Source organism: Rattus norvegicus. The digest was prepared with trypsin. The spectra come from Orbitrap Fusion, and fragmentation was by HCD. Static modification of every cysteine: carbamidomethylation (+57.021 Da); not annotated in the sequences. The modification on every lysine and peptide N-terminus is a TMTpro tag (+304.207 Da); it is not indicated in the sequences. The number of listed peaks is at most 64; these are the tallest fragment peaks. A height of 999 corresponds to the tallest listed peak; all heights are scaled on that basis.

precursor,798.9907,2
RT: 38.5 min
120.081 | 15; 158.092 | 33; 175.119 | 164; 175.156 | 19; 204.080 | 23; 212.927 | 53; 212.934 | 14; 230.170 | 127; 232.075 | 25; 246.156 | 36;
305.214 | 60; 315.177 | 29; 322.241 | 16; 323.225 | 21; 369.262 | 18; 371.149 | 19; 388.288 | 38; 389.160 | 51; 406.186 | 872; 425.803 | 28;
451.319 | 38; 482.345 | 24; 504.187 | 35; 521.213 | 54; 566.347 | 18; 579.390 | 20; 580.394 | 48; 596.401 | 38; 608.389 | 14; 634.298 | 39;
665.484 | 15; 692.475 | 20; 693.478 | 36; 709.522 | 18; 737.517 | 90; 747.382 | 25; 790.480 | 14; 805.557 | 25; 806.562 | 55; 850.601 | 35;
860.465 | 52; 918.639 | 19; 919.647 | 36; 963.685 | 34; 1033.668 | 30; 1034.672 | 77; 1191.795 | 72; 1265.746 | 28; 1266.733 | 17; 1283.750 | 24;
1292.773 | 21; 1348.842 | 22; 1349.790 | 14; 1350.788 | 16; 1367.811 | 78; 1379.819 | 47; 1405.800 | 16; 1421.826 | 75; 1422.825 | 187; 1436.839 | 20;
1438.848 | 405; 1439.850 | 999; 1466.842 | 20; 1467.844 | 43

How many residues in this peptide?
8 residues.

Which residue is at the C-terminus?
Arginine, i.e. R.

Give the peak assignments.
175.119: y1 +R; 246.156: y2 +A; 406.186: y3 +C; 521.213: y4 +D; 634.298: y5 +L; 747.382: y6 +I; 860.465: y7 +L; 737.517: b1 +K; 850.601: b2 +L; 963.685: b3 +I; 1191.795: b5 +LD; 596.401: b5++; 158.092: y1-NH3; 389.160: y3-NH3; 504.187: y4-NH3; 709.522: a1; 790.480: prec-NH3++; 305.214: cleaved tag

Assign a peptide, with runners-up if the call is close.
KLILDCAR
Confidence in the match: 99%